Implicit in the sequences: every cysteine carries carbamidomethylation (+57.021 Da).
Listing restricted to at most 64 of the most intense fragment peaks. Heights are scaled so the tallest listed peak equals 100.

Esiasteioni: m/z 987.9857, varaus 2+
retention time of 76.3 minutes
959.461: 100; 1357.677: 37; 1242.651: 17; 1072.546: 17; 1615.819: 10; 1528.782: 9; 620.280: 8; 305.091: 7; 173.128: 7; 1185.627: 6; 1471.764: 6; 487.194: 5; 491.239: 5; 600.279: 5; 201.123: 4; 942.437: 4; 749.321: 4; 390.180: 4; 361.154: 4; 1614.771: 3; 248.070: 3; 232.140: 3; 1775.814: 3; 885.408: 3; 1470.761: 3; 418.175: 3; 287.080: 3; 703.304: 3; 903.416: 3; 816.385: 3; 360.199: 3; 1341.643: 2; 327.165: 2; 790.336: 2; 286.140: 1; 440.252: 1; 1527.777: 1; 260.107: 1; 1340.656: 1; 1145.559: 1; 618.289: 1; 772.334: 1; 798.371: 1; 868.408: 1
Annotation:
- 232.140: y2 +GR
- 360.199: y3 +Q
- 491.239: y4 +M
- 620.280: y5 +E
- 749.321: y6 +E
- 959.461: y8 +PL
- 1072.546: y9 +I
- 1185.627: y10 +L
- 1242.651: y11 +G
- 1357.677: y12 +N[Deamidated]
- 1470.761: y13 +L
- 1527.777: y14 +G
- 201.123: b2 +TV
- 361.154: b3 +C
- 618.289: b6 +SGL
- 790.336: b8 +N[Deamidated]G
- 903.416: b9 +L
- 942.437: y8-NH3
- 1340.656: y12-NH3
- 487.194: b5-H2O
- 600.279: b6-H2O
- 772.334: b8-H2O
- 885.408: b9-H2O
- 173.128: a2
- 248.070: int. CS
- 260.107: int. VC
- 286.140: int. GLN[Deamidated]
- 287.080: int. CSG-H2O
- 305.091: int. CSG
- 418.175: int. CSGL
- 1471.764: y13 M+1
Putative peptide: TVCSGLN[Deamidated]GLIPLEEMQGR
P(correct): 0.99
PTMs: deamidation on N7 | Calculated monoisotopic mass: 1973.9550 Da | Precursor error: +0.9 ppm | Intensity explained: 86% | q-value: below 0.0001 | Protein: tRNA-binding domain-containing protein (SMACR_01042, A0A8S8ZTN3) | Location: 267-284 | Protein's organism: Sordaria macrospora | Neutral mass: 1973.957 Da

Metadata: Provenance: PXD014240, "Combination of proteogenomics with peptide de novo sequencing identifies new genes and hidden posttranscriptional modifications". This one is from Sordaria macrospora. Experimental condition: strain: R19027 (wild type); genotype: wild type; genome: PRJNA391581; material: mycelium; time: 7 days; medium: BMM liquid medium; method: trypsin digestion, pH 8. Protein digestion was performed with trypsin.